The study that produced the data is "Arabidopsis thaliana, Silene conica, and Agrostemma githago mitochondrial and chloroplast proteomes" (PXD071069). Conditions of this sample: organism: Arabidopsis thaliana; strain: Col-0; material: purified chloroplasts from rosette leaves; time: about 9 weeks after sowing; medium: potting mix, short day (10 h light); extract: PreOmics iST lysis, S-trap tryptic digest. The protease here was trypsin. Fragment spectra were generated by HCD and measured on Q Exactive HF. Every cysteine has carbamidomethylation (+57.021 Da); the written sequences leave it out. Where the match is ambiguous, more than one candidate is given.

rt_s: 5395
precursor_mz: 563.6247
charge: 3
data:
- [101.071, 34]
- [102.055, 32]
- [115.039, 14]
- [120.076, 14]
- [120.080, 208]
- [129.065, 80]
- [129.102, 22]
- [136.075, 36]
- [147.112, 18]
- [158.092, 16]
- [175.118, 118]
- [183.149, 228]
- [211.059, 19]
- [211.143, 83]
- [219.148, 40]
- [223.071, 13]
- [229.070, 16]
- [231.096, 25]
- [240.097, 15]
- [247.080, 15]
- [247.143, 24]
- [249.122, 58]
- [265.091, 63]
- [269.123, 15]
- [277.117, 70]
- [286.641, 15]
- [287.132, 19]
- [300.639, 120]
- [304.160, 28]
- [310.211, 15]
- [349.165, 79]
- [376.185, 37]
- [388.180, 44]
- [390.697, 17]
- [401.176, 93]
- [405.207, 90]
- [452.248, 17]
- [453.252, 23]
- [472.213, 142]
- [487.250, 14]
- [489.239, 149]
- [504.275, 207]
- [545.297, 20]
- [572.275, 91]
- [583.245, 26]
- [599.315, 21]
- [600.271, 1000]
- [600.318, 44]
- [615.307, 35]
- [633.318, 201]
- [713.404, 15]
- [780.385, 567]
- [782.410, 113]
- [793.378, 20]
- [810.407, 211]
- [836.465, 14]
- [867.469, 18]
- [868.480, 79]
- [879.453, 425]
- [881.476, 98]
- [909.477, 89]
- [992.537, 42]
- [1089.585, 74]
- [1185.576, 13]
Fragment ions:
Imm-Q 101.071
Imm-E 102.055
Imm-F 120.080
y1-17 158.092
y1 175.118
internal PL-28 183.149
internal PL 211.143
internal VF-28 219.148
internal TE 231.096
internal VF 247.143
internal FE-28 249.122
b2-17 269.123
internal FE 277.117
y2-17 287.132
b5^2 300.639
y2 304.160
internal PLV 310.211
b6^2 349.165
internal VFE 376.185
y3-17 388.180
y6^2 390.697
b3 401.176
y3 405.207
b4 472.213
y4-17 487.250
y4 504.275
y9^2 545.297
a5 572.275
b5-17 583.245
b5 600.271
y10-18^2 600.318
y5-18 615.307
y5 633.318
y6 780.385
a7 782.410
b7-17 793.378
b7 810.407
y7 879.453
a8 881.476
b8 909.477
y8 992.537
y9 1089.585
b10 1185.576
Peptide: REDAQPLVFEVTER
How sure: 99%
Also possible: none in contention
Modified residues: none
Formula: C73H117N21O25
Calculated monoisotopic mass: 1687.8529 Da
Mass error: -0.4 ppm
Explained intensity: 88%
Bonds covered: 11 of 13
Measured neutral mass: 1687.852 Da
Residues the ladder does not order: R1-D3